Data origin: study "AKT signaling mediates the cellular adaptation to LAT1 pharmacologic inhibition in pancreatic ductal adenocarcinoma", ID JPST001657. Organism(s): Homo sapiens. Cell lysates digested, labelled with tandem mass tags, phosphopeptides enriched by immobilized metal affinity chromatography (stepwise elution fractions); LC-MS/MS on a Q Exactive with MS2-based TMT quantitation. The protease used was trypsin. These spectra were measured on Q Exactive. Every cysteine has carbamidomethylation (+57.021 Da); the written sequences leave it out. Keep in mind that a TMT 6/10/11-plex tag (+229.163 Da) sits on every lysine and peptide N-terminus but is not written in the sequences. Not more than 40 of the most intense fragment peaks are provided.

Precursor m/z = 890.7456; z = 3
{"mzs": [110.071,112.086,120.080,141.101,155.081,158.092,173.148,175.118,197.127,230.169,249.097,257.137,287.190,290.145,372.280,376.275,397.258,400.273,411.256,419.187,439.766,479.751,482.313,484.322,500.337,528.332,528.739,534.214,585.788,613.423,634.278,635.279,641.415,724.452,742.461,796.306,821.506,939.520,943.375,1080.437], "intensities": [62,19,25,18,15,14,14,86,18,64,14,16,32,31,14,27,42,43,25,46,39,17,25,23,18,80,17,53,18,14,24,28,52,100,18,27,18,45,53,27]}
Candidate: GLQLT[Phospho]PGIGGMQQHFFDDEDR (firm, 99%)
Mods: phosphorylation on T5
Chemical formula: C110[13C]4H174N30[15N]O39PS
Calculated monoisotopic mass: 2669.2148 Da
Precursor error: +0.1 ppm
Explained intensity: 68%
Cleavages seen: 11 of 20
Species: Homo sapiens
Neutral mass: 2669.215 Da
Stretches of unproven order: T5-Q13, F16-D17
Marked peaks: 110.071 = immonium H | 112.086 = immonium R-NH3 | 120.080 = immonium F | 155.081 = PG internal | 158.092 = y1-NH3 | 175.118 = y1 | 230.169 = cleaved tag | 287.190 = b1 | 290.145 = y2 | 372.280 = a2 | 400.273 = b2 | 419.187 = y3 | 500.337 = a3 | 528.332 = b3 | 534.214 = y4 | 613.423 = a4 | 641.415 = b4 | 724.452 = b5-H3PO4 | 796.306 = y6 | 821.506 = b6-H3PO4 | 943.375 = y7 | 1080.437 = y8